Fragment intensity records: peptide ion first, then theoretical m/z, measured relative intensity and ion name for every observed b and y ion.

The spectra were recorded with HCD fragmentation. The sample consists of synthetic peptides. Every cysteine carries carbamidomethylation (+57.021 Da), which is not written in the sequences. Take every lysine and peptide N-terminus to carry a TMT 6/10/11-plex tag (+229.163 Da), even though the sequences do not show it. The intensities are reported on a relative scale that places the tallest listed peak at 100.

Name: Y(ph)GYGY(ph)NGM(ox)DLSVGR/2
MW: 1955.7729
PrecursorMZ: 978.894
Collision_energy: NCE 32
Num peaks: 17
175.1190 31 y1+
232.1404 41 y2+
331.2088 21 y3+
418.2408 26 y4+
473.1999 33 b1+
530.2213 16 b2+
531.3250 100 y5+
646.3519 8 y6+
693.2847 19 b3+
750.3062 9 b4+
850.4088 4 y8+
964.4517 3 y9+
993.3358 9 b5+
1107.3787 12 b6+
1164.4001 6 b7+
1264.5028 6 y11+
1426.4625 8 b9+

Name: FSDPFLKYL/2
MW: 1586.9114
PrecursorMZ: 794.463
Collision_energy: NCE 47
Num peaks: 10
377.2386 33 b1+
464.2707 19 b2+
579.2976 100 b3+
652.4232 15 y3+
676.3503 8 b4+
765.5072 4 y4+
823.4188 12 b5+
912.5756 2 y5+
936.5028 4 b6+
1009.6284 4 y6+

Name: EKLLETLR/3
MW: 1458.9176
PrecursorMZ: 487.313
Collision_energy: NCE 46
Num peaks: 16
175.1190 100 y1+
288.2030 11 y2+
358.7390 34 b2++
389.2507 29 y3+
415.2810 54 b3++
471.8231 40 b4++
518.2933 14 y4+
536.3444 38 b5++
551.3633 6 y7++
586.8682 6 b6++
631.3774 14 y5+
643.4102 5 b7++
716.4707 4 b2+
744.4614 10 y6+
829.5547 2 b3+
942.6389 2 b4+

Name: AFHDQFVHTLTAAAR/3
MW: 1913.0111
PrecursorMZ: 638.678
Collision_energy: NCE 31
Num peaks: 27
175.1190 22 y1+
293.1710 6 b3++
301.2073 4 b1+
317.1932 4 y3+
350.6844 23 b4++
388.2303 6 y4+
414.7137 100 b5++
420.7379 34 y8++
448.2757 8 b2+
470.2722 4 y9++
488.2479 60 b6++
489.2780 19 y5+
537.7822 8 b7++
585.3347 10 b3+
602.3621 37 y6+
606.3116 14 b8++
607.8356 7 y11++
656.8354 16 b9++
700.3616 40 b4+
703.4097 64 y7+
733.8786 4 y13++
828.4202 9 b5+
840.4686 60 y8+
939.5370 12 y9+
975.4886 17 b6+
1074.5570 17 b7+
1086.6055 4 y10+